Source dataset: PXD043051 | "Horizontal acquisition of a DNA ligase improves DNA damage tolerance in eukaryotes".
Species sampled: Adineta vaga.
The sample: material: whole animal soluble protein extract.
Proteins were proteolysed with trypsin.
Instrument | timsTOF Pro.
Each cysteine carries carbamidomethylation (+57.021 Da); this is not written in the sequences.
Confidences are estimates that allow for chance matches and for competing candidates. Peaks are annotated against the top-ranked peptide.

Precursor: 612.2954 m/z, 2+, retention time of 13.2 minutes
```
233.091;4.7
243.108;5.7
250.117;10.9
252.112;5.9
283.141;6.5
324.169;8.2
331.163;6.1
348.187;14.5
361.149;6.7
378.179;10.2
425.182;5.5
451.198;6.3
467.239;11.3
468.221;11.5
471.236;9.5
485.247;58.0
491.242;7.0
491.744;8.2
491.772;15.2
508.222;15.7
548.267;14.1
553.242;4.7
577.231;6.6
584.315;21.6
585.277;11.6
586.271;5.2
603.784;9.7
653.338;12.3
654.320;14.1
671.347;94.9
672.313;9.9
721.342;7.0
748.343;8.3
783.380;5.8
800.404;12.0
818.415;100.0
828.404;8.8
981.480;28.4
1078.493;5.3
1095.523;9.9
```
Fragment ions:
243.108  b3
324.169  SVH internal
331.163  y3-NH3
348.187  y3
425.182  NYF internal
467.239  y4-H2O
468.221  y4-NH3
471.236  FSVH internal
485.247  y4
491.242  y8^2
491.744  y8^2 isotope
548.267  y9^2
553.242  b5
584.315  y5
603.784  precursor-NH3^2
653.338  y6-H2O
654.320  y6-NH3
671.347  y6
800.404  y7-H2O
818.415  y7
981.480  y8
1078.493  y9-NH3
1095.523  y9
Best candidate: GANYFSVHNSK
Confidence: firm, 99%
Other contenders: none
PTMs: none
Theoretical neutral mass: 1222.5731 Da
Measured neutral mass: 1222.576 Da